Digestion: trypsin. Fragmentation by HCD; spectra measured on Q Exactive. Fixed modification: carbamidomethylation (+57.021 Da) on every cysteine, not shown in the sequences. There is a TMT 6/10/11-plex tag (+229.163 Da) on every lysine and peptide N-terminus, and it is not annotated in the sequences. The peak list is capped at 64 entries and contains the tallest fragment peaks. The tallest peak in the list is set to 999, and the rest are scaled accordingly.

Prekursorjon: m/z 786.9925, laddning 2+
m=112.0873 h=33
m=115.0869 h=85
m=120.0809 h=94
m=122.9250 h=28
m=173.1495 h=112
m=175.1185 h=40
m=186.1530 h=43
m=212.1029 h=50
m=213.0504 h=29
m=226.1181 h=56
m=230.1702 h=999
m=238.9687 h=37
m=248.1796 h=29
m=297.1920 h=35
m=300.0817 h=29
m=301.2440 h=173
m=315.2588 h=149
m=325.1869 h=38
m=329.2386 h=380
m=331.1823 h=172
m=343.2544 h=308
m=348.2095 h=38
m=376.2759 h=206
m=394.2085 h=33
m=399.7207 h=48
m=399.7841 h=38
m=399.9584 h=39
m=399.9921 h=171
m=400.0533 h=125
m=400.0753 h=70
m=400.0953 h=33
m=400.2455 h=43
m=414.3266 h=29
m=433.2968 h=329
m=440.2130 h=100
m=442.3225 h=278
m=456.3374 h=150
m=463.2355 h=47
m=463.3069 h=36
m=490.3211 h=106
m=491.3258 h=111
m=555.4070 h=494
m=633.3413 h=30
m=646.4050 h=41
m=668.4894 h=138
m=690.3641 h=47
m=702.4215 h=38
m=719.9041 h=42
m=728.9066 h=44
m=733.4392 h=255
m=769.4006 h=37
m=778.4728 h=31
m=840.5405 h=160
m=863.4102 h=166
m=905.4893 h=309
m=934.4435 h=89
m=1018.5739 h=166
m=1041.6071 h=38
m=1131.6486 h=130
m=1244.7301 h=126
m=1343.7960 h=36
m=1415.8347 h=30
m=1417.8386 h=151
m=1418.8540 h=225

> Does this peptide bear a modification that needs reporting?
The answer is no.

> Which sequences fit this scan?
VILIGDSNVGK
Confidence: high
Other contenders: -

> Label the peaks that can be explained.
230.17 = cleaved tag; 555.41 = b(3); 329.24 = b(1); 433.30 = y(2); 905.49 = y(7); 442.32 = b(2); 733.44 = y(5); 376.28 = y(1); 301.24 = a(1); 1018.57 = y(8); 840.54 = b(6); 668.49 = b(4); 1131.65 = y(9); 1244.73 = y(10); 646.41 = y(4); 1041.61 = b(8); 778.47 = p-NH3^2; 414.33 = a(2)